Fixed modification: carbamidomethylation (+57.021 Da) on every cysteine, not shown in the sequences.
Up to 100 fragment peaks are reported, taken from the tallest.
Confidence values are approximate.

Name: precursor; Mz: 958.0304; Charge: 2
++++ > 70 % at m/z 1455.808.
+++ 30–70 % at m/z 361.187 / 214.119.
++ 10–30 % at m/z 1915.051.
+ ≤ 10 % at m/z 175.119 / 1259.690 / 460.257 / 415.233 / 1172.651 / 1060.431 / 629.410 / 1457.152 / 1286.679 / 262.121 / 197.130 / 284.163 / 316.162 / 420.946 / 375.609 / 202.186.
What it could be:
1. VNFVPVSGWKGDNLVKR - high, 90%
Modifications: none
Molecular formula: C88H139N25O23
Calculated monoisotopic mass: 1914.0476 Da
Bond coverage: 7 of 16
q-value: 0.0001
Species: Nitrososphaera viennensis
Observed mass: 1914.046 Da
Order taken from the database: V1-N2, P5-V6, G8-D12, N13-K16
Matched peaks: 175.119 -> y1 | 197.130 -> internal VP | 214.119 -> b2 | 262.121 -> internal NF | 284.163 -> internal PVS | 361.187 -> b3 | 460.257 -> b4 | 629.410 -> y5 | 1172.651 -> y10 | 1259.690 -> y11 | 1455.808 -> y13 | 1915.051 -> precursor

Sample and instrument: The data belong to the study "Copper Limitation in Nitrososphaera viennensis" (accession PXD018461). organism=Nitrososphaera viennensis EN76. Conditions of this sample: strain: EN76; material: cells; treatment: copper limitation (TETA chelator); time: 13 days; extract: TRIzol protein extract. The protein sample was treated with trypsin for digestion. Which instrument? Q Exactive Plus. The software merged each recognised isotope cluster into one peak at charge 1.